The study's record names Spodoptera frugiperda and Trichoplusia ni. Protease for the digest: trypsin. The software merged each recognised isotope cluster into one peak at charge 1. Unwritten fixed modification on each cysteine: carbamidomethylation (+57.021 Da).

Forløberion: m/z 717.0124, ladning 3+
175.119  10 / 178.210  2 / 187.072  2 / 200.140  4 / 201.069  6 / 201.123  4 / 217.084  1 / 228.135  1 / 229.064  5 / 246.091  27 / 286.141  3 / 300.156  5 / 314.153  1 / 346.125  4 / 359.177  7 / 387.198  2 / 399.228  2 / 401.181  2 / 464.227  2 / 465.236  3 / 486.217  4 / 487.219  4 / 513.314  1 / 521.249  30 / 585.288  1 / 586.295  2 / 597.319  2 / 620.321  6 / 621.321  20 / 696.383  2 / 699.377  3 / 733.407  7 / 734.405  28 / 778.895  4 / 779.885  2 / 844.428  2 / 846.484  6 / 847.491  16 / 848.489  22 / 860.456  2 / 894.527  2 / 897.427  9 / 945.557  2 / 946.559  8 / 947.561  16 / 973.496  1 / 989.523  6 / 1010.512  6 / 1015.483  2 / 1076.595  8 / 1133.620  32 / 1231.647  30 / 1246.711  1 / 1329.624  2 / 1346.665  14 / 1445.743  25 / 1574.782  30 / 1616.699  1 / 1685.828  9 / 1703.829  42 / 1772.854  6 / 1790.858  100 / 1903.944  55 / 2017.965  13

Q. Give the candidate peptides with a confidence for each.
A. MNLSEEVDLEEFVARPDR - 99%

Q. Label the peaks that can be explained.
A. y1 (175.12), y3 (387.20), y8 (989.52), y10 (1231.65), y11 (1346.67), y12 (1445.74), y13 (1574.78), y14 (1703.83), y15 (1790.86), y16 (1903.94), y17 (2017.97), b2 (246.09), b3 (359.18), y5-NH3 (597.32), y6-NH3 (696.38), y13-H2O++ (778.90), y14-H2O (1685.83), y15-H2O (1772.85), b2-NH3 (229.06), internal-NL-CO (200.14), internal-LS (201.12), internal-SE (217.08), internal-NL (228.14), internal-SEE (346.13)

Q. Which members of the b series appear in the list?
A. b2 and b3.

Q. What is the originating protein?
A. 26S proteasome regulatory subunit 6B (LOC118281902, A0A9R0DKM2, Spodoptera frugiperda), residues 349 to 366; it is shared, with other genes numbering 1.

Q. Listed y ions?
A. y1, y3, y8, y10, y11, y12, y13, y14, y15, y16 and y17.